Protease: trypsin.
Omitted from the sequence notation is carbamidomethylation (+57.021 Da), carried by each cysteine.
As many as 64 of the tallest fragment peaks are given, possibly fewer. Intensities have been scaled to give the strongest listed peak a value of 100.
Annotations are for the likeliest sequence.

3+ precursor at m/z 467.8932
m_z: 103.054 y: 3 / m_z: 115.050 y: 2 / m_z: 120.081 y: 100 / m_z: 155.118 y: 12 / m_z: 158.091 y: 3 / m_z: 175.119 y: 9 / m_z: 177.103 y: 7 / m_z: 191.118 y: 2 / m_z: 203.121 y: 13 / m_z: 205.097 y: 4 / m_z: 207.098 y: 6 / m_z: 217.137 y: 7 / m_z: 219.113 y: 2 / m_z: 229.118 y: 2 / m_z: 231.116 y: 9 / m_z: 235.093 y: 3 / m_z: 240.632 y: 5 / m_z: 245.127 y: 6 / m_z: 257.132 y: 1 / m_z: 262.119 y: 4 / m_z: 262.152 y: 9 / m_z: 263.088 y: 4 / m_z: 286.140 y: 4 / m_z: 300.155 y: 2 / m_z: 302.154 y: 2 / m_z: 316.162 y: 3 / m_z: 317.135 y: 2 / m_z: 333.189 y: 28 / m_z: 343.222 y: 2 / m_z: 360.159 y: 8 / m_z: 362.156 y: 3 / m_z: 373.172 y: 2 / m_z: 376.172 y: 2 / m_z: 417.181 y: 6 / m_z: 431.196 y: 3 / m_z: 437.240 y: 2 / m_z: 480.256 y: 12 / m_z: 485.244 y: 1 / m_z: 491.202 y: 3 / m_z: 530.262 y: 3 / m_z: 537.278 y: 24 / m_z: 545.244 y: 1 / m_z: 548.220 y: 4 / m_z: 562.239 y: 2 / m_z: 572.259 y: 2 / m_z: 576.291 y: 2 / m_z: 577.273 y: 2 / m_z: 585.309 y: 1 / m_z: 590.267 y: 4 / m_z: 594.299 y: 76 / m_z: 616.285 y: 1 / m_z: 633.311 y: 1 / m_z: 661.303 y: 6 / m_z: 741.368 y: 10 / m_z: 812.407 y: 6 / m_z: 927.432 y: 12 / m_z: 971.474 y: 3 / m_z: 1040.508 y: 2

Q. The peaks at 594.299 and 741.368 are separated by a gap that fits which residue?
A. The interval measures 147.069 and matches phenylalanine (F), residue mass 147.068.

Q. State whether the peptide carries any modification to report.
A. Nope.

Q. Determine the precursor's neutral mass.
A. 1400.658 Da, found by subtracting 1.00728 from the m/z and multiplying the difference by 3.

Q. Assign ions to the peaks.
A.
- imm. F, 120.08
- y6, 594.30
- y3, 333.19
- y5, 537.28
- a2, 203.12
- y4, 480.26
- y9, 927.43
- y7, 741.37
- b2, 231.12
- y2, 262.15
- y1, 175.12
- int(MLD), 360.16
- int(FG-CO), 177.10
- y2-NH3, 245.13
- y8, 812.41
- b6, 661.30
- y4²⁺, 240.63
- int(MM), 263.09
- int(FGG), 262.12
- int(FG), 205.10
- b5, 590.27
- int(MLDA), 431.20
- int(MM-CO), 235.09
- b3, 362.16
- y1-NH3, 158.09
- y3-NH3, 316.16
- int(MMLD), 491.20
- int(LDA), 300.16
- y6-NH3, 577.27
- int(AF-CO), 191.12
- y10, 1040.51
- int(LD), 229.12
- y6-H2O, 576.29
- int(AF), 219.11
- b5-H2O, 572.26
- int(MML), 376.17
- int(GG), 115.05
- a6, 633.31

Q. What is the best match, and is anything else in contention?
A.
1. VMMLDAFGGFASR - 99%